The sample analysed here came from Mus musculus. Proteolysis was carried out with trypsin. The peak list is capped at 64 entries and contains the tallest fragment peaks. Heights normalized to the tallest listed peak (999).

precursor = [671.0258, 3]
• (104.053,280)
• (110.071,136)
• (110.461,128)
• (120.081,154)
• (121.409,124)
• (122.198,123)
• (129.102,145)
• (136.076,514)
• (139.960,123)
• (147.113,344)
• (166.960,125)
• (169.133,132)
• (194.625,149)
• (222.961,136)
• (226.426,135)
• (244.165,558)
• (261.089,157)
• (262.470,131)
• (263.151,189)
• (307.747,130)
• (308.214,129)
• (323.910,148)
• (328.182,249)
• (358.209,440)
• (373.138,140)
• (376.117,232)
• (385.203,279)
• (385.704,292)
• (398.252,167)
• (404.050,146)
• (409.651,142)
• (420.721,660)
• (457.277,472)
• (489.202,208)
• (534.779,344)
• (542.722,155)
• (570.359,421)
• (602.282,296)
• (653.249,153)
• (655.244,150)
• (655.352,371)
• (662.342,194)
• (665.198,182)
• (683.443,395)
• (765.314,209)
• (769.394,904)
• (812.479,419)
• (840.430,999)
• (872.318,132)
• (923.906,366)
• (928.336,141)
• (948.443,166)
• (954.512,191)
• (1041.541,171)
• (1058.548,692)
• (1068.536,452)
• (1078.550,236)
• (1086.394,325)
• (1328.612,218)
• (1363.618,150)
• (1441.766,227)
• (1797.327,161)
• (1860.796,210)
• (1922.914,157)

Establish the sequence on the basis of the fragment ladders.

The 3+ precursor at m/z 671.0258 corresponds to a neutral mass of 2010.056 Da.

y ladder (C-terminus first), start = water + proton (19.018):
y1 147.113: +128.095 = K
y2 244.165: +97.052 = P
y3 358.209: +114.044 = N
y4 457.277: +99.068 = V
y5 570.359: +113.082 = L/I
y6 683.443: +113.084 = L/I
y7 812.479: +129.036 = E
y9 1058.548: +246.069 = a gap that may be D + M (this step gives no order)
From the last y ion up to MH+: 952.51 = an open gap

b-ion series, N-terminus onward, starting at 1.007 (a proton):
b ion 398.252: +397.245 = an open gap
b ion 655.352: +257.100 = a gap that may be A + W, or C(+57.02) + P, or E + Q (this step gives no order)
b ion 769.394: +114.042 = N
b ion 840.430: +71.036 = A
b ion 1068.536: +228.106 = a gap that may be D + L/I, or E + V, or M + P (this step gives no order)
b ion 1328.612: +260.076 = a gap that may be E + M (this step gives no order)

From b 840.430, y 1058.548 and the neutral mass: 113.09 = L/I
From b 1068.536, y 1058.548 and the neutral mass: 115.01 = D
From b 1068.536, y 812.479 and the neutral mass: 131.06 = M

So far the sequence reads [397.245 Da][257.100 Da]NALDMELLVNPK, with masses in place of the unread parts. I and L are not distinguished.

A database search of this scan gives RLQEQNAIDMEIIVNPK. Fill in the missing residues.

397.245: RLQ, 397.244 by calculation
257.100: EQ, 257.101 by calculation
The whole peptide comes to 2010.057 Da, against 2010.056 measured.

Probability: 0.99
Fragment annotation:
104.05 → imm. M
129.10 → y(1)-H2O
147.11 → y(1)
244.17 → y(2)
261.09 → internal ME
328.18 → b(5)++
358.21 → y(3)
376.12 → internal DME
385.20 → b(6)++
398.25 → b(3)
420.72 → b(7)++
457.28 → y(4)
489.20 → internal IDME
534.78 → b(9)++
570.36 → y(5)
655.35 → b(5)
683.44 → y(6)
769.39 → b(6)
812.48 → y(7)
840.43 → b(7)
1041.54 → y(9)-NH3
1058.55 → y(9)
1068.54 → b(9)
1328.61 → b(11)